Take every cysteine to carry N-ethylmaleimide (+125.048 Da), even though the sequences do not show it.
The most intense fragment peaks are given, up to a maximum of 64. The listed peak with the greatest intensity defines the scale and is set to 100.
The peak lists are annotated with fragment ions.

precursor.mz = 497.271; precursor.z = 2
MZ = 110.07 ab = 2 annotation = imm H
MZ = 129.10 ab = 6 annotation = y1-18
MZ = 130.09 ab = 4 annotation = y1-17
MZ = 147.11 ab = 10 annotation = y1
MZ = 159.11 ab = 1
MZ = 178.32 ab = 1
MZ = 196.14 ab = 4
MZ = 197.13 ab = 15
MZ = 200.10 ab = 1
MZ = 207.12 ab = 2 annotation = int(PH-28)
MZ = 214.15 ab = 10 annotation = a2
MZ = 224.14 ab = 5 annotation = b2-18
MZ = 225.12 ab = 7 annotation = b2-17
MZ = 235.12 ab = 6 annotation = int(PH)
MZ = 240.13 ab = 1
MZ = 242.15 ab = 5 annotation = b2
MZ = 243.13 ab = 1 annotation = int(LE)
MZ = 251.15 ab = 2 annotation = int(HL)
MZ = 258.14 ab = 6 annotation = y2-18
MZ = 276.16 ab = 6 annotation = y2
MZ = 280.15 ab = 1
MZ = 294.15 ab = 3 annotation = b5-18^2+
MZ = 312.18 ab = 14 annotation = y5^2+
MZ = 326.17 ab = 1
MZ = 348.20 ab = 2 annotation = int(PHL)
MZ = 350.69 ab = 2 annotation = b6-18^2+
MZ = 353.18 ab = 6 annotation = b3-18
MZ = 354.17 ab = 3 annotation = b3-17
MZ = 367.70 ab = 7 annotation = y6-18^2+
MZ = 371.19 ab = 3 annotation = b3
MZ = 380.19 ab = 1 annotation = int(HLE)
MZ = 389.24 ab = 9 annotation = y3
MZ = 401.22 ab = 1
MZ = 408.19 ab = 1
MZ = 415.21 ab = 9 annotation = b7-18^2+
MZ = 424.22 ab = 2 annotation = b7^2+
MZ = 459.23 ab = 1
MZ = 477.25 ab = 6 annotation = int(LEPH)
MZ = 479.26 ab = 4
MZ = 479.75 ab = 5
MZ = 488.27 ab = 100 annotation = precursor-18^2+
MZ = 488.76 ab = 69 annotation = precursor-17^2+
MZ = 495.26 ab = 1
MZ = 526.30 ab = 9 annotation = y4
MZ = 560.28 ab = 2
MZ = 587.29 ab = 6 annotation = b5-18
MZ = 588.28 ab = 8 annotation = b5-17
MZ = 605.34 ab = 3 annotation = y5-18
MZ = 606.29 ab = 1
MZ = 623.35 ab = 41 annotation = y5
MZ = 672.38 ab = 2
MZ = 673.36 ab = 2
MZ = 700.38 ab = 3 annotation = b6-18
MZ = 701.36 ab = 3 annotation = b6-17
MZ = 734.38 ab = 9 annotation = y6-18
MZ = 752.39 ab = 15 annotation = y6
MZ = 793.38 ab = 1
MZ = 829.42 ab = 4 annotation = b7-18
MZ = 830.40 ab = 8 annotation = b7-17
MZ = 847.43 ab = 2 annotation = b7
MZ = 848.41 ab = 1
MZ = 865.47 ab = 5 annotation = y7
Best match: QLEPHLEK [0.99]
PTMs: none
Calculated mass: 992.5291 Da
Cleavages seen: 7 of 7
Measured neutral mass: 992.527 Da

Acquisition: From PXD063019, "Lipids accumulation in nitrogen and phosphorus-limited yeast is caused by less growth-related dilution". The study covers Yarrowia lipolytica and Rhodotorula toruloides. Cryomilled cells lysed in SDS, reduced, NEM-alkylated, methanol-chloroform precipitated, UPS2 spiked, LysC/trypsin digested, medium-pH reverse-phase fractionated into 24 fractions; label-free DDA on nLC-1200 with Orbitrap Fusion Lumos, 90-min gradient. Sample details: strain: IFO0880; material: cells; method: label-free data-dependent acquisition, Orbitrap Fusion Lumos. Digested with trypsin. The fragments were produced by HCD.